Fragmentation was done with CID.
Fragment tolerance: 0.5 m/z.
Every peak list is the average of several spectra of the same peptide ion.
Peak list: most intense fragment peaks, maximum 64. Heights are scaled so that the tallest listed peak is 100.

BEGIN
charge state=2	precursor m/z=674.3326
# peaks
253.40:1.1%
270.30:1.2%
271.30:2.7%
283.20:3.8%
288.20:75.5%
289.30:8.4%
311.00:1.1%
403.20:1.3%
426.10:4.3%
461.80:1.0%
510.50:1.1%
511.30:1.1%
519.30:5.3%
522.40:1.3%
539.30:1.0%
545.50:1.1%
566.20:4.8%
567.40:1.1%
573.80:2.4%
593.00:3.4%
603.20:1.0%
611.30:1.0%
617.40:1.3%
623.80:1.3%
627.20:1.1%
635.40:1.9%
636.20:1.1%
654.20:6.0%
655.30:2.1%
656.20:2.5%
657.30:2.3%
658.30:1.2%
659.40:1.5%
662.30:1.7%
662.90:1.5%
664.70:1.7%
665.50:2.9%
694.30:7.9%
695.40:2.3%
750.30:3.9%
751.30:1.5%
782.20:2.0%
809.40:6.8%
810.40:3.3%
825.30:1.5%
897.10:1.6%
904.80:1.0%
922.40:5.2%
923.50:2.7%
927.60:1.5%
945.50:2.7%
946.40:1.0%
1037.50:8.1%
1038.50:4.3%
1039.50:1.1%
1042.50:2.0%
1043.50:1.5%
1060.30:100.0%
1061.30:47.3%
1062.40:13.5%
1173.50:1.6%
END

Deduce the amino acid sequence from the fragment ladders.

Precursor neutral mass is 1346.651 Da (m/z 674.3326, charge state 2+).

y ladder as read from the C-terminus, with water plus a proton (19.018) as the base:
y2 288.20: +269.18 = a gap that may be L/I + R (this step gives no order)
y4 566.20: +278.00 = a gap that may be D + Y, or F + M, or M + M(+15.99) (this step gives no order)
y5 694.30: +128.10 = K/Q
y6 809.40: +115.10 = D
y7 922.40: +113.00 = L/I
y8 1037.50: +115.10 = D
MH+ exceeds the last y ion by 310.16, corresponding to a gap that may be F + Y, or M(+15.99) + Y (this step gives no order)

Take a proton (1.007) as the start and read the b series from the N-terminus:
b? 426.10: +425.09 = an unassigned stretch
b? 654.20: +228.10 = a gap that may be D + L/I, or E + V, or M + P, or N + N (this step gives no order)
b? 945.50: +291.30 = a gap that may be K/Q + Y (this step gives no order)
b? 1060.30: +114.80 = D
What is left from the last b ion to MH+ less water: 269.35 = a gap that may be L/I + R (this step gives no order)

Across the two ladders, b 945.50 to the complement of y 566.20: 163.03 = Y

Partial sequence: (310.16 Da)DLD(K/Q)YD(269.18 Da). Each L may be isoleucine.

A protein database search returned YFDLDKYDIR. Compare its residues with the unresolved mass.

Gap 310.16 -> YF (310.132)
Gap 269.18 -> IR (269.185)
Total: 1346.651 Da calculated, 1346.651 Da from the precursor.

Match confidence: 0.99
Peaks accounted for:
y2	288.20
y4	566.20
y5	694.30
y6	809.40
y7	922.40
y8	1037.50
y8++	519.30
y9++	593.00
b3	426.10
b5	654.20
b7	945.50
b8	1060.30
a2	283.20
prec-H2O++	665.50
b5 isotope	655.30
y5 isotope	695.40
y6 isotope	810.40
y7 isotope	923.50
b7 isotope	946.40
y8 isotope	1038.50
b8 isotope	1061.30